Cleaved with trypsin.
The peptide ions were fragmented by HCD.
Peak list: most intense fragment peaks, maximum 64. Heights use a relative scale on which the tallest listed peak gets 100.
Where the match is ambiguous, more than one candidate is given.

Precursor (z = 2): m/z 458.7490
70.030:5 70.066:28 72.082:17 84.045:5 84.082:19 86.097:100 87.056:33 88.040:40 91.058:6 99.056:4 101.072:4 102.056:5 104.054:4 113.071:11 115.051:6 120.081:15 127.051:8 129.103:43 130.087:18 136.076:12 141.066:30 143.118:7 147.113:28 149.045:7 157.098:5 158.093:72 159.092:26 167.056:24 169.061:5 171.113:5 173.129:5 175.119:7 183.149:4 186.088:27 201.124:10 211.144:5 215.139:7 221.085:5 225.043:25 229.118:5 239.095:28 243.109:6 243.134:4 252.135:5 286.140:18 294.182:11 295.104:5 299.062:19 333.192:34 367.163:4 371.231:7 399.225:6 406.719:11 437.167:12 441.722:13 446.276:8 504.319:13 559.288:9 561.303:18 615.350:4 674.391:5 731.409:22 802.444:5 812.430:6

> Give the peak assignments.
ion	m/z
y1+	147.113
y2+	333.192
y3+	446.276
y4+	561.303
y5+	674.391
y6+	731.409
y7+	802.444
b2+	186.088
b3+	243.109
y1-H2O+	129.103
y1-NH3+	130.087
b2-NH3+	169.061
a1+	87.056
a2+	158.093
internal GI-CO	143.118
internal GI	171.113
internal ID-CO	201.124
internal ID	229.118
internal GID	286.140
internal GIDI	399.225
imm. K-NH3	84.082
imm. L/I	86.097
imm. D	88.040
imm. W	159.092

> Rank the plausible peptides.
NAGIDIWK, very high

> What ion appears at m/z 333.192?
The ion y2+ accounts for m/z 333.192: the last 2 residues (WK), charge 1+.